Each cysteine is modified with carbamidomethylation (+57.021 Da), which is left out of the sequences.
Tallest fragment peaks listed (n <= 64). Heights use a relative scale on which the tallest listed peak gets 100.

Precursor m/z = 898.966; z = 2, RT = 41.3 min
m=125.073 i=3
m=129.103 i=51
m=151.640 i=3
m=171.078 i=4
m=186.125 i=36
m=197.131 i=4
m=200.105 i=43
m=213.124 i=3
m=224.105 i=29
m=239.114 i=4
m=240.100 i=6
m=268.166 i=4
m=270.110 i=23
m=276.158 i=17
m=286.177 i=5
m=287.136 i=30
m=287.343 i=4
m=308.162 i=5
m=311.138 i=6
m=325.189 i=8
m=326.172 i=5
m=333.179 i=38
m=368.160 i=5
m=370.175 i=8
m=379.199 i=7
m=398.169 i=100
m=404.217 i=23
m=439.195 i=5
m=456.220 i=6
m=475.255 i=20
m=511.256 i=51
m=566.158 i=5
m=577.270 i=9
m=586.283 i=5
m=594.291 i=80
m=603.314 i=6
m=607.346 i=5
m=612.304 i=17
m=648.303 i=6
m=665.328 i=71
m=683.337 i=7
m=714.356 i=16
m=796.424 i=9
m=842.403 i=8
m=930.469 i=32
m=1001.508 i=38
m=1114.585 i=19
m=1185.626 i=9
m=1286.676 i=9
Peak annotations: 276.16 -> y2, 333.18 -> y3, 404.22 -> y4, 475.26 -> y5, 603.31 -> y6, 930.47 -> y9, 1001.51 -> y10, 1114.59 -> y11, 1185.63 -> y12, 1286.68 -> y13, 270.11 -> b3, 398.17 -> b4, 511.26 -> b5, 612.30 -> b6, 683.34 -> b7, 796.42 -> b8, 586.28 -> y6-NH3, 842.40 -> y8-NH3, 594.29 -> b6-H2O, 665.33 -> b7-H2O, 171.08 -> a2, 370.18 -> a4, 186.13 -> int GK, 200.11 -> int AQ, 268.17 -> int LTA-H2O, 286.18 -> int LTA, 287.14 -> int SAQ, 456.22 -> int AQQQ
Peptide call: (pyro)-QSAQLTALAAQQQAAGKE 0.99
PTMs: cyclisation to pyroglutamate on the N-terminus
Monoisotopic mass: 1795.9064 Da
Cleavages seen: 12 of 17
Protein match: Synapse-associated protein 1 (SYAP1, Q96A49)
Location: 211-228
Taxon: Homo sapiens

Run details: Sample origin: Homo sapiens. Fragmented using HCD.